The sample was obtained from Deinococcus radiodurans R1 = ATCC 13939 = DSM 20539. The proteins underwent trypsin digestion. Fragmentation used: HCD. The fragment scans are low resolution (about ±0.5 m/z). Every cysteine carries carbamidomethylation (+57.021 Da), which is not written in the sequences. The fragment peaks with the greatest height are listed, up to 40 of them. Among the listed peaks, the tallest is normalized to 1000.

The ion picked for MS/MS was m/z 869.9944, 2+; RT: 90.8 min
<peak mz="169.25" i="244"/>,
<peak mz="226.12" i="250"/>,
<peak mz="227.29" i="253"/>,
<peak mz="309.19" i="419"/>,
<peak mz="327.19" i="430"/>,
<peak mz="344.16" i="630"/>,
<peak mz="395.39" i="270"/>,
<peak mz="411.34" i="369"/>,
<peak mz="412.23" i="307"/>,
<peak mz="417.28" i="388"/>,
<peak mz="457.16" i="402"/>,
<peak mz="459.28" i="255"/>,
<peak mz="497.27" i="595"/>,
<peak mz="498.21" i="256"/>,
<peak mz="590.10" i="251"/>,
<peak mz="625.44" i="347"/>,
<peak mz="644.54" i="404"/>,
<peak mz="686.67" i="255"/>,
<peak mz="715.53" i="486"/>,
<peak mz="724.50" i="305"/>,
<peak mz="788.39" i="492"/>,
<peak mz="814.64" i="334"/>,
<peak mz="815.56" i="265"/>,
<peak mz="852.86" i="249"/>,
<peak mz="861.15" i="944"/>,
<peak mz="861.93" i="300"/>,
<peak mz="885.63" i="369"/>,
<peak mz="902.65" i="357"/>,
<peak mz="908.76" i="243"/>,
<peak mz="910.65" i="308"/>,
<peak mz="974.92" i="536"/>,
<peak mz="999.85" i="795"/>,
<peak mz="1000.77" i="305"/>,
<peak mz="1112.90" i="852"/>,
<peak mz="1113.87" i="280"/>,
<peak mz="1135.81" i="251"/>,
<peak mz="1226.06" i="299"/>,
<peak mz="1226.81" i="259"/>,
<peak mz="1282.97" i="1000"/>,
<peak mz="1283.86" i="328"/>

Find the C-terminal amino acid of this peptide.
Residue: lysine (K).

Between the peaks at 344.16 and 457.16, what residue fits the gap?
The match is leucine or isoleucine (L/I): gap 113.00, residue mass 113.08.

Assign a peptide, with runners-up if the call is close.
#1 QSQIGLINAVAGGINGVK, secure, 99%

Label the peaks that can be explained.
1282.97  y14
861.15  precursor-H2O++
1112.90  y12
999.85  y11
344.16  b3
497.27  b5-NH3
715.53  y8
327.19  b3-NH3
644.54  y7
457.16  b4
417.28  y4
885.63  y10
814.64  y9
1283.86  y14 isotope
1000.77  y11 isotope
1226.06  y13
1113.87  y12 isotope
498.21  b5-NH3 isotope
1135.81  b12-NH3
908.76  b9-NH3